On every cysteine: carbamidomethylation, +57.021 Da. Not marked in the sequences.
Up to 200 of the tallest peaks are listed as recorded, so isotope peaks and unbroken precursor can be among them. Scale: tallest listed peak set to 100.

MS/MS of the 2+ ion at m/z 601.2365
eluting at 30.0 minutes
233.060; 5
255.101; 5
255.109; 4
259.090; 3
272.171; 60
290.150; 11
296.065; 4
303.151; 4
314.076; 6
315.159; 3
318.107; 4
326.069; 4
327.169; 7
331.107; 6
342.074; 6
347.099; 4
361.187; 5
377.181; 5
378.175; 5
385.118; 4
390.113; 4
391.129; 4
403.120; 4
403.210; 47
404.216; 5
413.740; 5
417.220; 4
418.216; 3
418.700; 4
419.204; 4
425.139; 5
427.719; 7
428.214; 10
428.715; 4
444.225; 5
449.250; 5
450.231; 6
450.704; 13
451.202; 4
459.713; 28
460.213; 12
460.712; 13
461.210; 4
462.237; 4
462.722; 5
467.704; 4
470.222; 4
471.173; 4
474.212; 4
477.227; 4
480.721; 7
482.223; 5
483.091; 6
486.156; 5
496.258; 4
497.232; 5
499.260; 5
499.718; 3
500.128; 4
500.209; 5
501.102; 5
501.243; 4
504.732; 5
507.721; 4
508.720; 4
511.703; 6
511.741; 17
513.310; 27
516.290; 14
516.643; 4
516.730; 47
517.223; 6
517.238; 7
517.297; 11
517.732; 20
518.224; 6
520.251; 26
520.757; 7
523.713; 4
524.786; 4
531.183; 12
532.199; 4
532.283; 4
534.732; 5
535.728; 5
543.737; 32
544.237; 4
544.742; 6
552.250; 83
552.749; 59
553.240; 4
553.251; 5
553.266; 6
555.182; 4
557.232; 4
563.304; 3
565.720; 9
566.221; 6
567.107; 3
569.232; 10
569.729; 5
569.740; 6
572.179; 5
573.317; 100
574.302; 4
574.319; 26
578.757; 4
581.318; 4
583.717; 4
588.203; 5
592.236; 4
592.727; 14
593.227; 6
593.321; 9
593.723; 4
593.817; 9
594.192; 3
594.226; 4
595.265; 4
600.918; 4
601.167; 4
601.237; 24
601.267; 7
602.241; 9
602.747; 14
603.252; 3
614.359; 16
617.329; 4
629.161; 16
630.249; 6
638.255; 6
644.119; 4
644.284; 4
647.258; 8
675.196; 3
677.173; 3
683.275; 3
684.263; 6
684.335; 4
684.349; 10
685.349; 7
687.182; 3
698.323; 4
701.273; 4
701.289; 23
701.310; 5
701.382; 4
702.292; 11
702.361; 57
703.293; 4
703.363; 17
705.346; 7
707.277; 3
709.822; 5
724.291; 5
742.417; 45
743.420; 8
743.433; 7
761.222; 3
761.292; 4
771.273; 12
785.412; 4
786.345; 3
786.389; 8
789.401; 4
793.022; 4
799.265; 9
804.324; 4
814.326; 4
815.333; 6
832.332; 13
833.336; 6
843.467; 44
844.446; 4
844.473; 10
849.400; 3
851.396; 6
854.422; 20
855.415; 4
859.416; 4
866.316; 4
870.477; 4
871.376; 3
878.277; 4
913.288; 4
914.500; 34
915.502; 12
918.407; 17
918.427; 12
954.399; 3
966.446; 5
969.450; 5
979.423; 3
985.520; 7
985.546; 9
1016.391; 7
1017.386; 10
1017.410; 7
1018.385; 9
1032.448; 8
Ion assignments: 255.109 -> b3-H3PO4 | 272.171 -> y2 | 403.210 -> y3 | 404.216 -> y3 M+1 | 459.713 -> y8-H3PO4 2+ | 460.213 -> y8-H3PO4 2+ M+1 | 460.712 -> y8-H3PO4 2+ M+2 | 461.210 -> y8-H3PO4 2+ M+3 | 483.091 -> b4-NH3 | 501.102 -> internal S(+79.97)M(+15.99)EG | 516.290 -> y4 | 516.730 -> y9-H3PO4 2+ | 531.183 -> b5-H3PO4 | 552.250 -> parent-H3PO4 2+ | 552.749 -> parent-H3PO4 2+ M+1 | 553.251 -> parent-H3PO4 2+ M+2 | 565.720 -> y9 2+ | 566.221 -> y9 2+ M+1 | 573.317 -> y5 | 574.319 -> y5 M+1 | 588.203 -> b6-H3PO4 | 592.236 -> parent-H2O 2+ | 592.727 -> parent-NH3 2+ | 593.227 -> parent-NH3 2+ M+1 | 601.167 -> a5 | 601.237 -> parent 2+ | 629.161 -> b5 | 684.349 -> y6-H2O | 685.349 -> y6-H2O M+1 | 701.289 -> b7-H3PO4 | 702.292 -> b7-H3PO4 M+1 | 702.361 -> y6 | 703.293 -> b7-H3PO4 M+2 | 703.363 -> y6 M+1 | 771.273 -> a7 | 799.265 -> b7 | 832.332 -> b8-H3PO4 | 833.336 -> b8-H3PO4 M+1 | 849.400 -> y7 | 913.288 -> b8-NH3 | 918.407 -> y8-H3PO4 | 1016.391 -> y8 | 1032.448 -> y9-H3PO4
Suggested sequence: ANS(+79.97)M(+15.99)EGLMPR (prob. 99%)
Mods: phosphorylation on S3 and oxidation on M4
Elemental formula: C44H77N14O19PS2
Precursor mass error: -7.0 ppm
Explained intensity: 44%
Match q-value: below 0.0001
From protein: Adenylate cyclase type 6 (ADCY6, O43306)
Location: 574-583
Measured neutral mass: 1200.458 Da
Residues whose order the peaks leave open: P9-R10

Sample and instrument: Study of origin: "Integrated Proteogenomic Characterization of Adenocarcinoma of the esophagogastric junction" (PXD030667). The sample was obtained from Homo sapiens. Proteolysis: trypsin. The spectra were recorded on autoflex.